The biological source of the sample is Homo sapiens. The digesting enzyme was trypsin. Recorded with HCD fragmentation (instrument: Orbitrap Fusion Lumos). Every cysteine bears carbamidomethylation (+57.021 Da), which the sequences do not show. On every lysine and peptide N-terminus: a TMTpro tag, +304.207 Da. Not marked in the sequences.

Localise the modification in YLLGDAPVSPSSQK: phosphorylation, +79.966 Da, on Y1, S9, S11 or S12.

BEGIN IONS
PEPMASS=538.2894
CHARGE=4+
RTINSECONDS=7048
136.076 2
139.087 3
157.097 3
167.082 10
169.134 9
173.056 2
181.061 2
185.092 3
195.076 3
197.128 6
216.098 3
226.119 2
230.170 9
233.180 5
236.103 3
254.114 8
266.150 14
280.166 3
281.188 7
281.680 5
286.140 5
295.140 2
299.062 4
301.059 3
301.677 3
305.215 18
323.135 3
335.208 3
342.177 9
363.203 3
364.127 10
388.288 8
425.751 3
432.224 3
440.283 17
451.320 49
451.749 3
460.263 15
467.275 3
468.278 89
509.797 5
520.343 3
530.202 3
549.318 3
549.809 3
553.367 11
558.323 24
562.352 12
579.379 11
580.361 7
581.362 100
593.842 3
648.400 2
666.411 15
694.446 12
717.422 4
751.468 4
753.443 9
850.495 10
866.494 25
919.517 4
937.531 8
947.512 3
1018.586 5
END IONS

The modification is on S9: YLLGDAPVS[+79.9663]PSSQK. y5^2 at 425.751, y4 at 753.443 and y5 at 850.495 can be matched with the modification on S9, but not with it on S11. What is seen for y3 at 666.411, y4 at 753.443 and y5 at 850.495 fits S9 and does not fit S12. Putting the modification on S9 matches b1 at 468.278, b2 at 581.362 and b5 at 866.494; putting it on Y1 does not.

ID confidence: 0.99
Peak annotations: {"581.362": "b2", "468.278": "b1", "451.320": "y1", "866.494": "b5", "558.323": "y8-H3PO4^2", "305.215": "whole tag", "440.283": "a1", "460.263": "y6-H3PO4^2", "666.411": "y3", "562.352": "y2-NH3", "694.446": "b3", "553.367": "a2", "579.379": "y2", "167.082": "internal PS-H2O", "364.127": "internal PVS[+79.9663]", "850.495": "y5", "169.134": "internal PV-CO", "753.443": "y4", "937.531": "b6", "197.128": "internal PV", "509.797": "y7-H3PO4^2", "281.680": "y2-NH3^2", "286.140": "internal LGD", "1018.586": "y7-H3PO4", "919.517": "b6-H2O", "751.468": "b4", "593.842": "y9-H3PO4^2", "185.092": "internal PS", "216.098": "internal SQ", "425.751": "y5^2", "157.097": "internal PS-CO", "173.056": "internal GD", "136.076": "Imm-Y", "648.400": "y3-H2O"}